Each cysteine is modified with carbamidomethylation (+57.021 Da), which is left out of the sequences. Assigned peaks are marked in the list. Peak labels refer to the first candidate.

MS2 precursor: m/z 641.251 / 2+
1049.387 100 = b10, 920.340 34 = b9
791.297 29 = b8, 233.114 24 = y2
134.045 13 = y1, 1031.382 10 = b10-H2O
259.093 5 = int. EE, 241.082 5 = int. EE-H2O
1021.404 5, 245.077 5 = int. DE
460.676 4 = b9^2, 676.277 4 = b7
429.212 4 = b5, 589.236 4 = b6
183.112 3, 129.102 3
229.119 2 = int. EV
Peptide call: KGAGDCSDEEVD (prob. 0.99)
PTMs: only the fixed ones
Calculated mass: 1280.4827 Da
Share of listed intensity explained: 96%
Source protein: Myosin-9 (MYH9, Q258K2)
Residues: 1937-1948
Organism: Canis lupus
Neutral mass: 1280.487 Da
Termini: one end was not made by the enzyme

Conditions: Organism of origin: Canis lupus familiaris. Recorded for this sample: strain: MDCK; material: small extracellular vesicles (100,000 g pellet) from conditioned medium; medium: culture medium without fetal bovine serum. The proteins had been digested by trypsin. The instrument used was Q Exactive.